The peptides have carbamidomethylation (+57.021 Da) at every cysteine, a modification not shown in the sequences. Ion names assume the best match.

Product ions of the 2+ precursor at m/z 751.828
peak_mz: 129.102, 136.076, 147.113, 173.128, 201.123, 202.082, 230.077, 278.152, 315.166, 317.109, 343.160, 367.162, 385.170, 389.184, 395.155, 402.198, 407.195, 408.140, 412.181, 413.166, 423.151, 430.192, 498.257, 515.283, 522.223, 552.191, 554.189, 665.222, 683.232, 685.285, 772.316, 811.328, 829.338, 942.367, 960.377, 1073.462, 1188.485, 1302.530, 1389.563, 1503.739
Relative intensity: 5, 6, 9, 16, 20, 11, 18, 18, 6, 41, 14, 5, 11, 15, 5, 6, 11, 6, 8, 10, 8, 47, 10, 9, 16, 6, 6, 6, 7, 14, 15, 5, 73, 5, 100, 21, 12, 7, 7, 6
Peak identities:
147.113 → y1+ +K
278.152 → y2+ +M
407.195 → y3+ +E
522.223 → y4+ +D
685.285 → y5+ +Y
772.316 → y6+ +S
829.338 → y7+ +G
960.377 → y8+ +M
1073.462 → y9+ +I
1188.485 → y10+ +D
1302.530 → y11+ +N
1389.563 → y12+ +S
201.123 → b2+ +LS
315.166 → b3+ +N
430.192 → b4+ +D
129.102 → y1-H2O+
389.184 → y3-H2O+
811.328 → y7-H2O+
942.367 → y8-H2O+
412.181 → b4-H2O+
413.166 → b4-NH3+
173.128 → a2+
402.198 → a4+
202.082 → SN internal
230.077 → ND internal
317.109 → SND internal
343.160 → NDI internal
408.140 → YDE internal
423.151 → GSYD internal
136.076 → imm Y
Potential peptides:
#1 LSNDIMGSYDEMK - 0.99
PTMs: none
Chemical formula: C62H99N15O24S2
Monoisotopic mass: 1501.6429 Da
Share of listed intensity explained: 88%
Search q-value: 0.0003
Neutral mass: 1501.641 Da

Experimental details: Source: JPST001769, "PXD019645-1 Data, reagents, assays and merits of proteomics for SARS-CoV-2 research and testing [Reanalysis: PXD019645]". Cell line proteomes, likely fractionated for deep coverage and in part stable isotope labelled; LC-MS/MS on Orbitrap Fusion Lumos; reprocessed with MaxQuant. Digestion was done with trypsin. These spectra were measured on Orbitrap Fusion Lumos.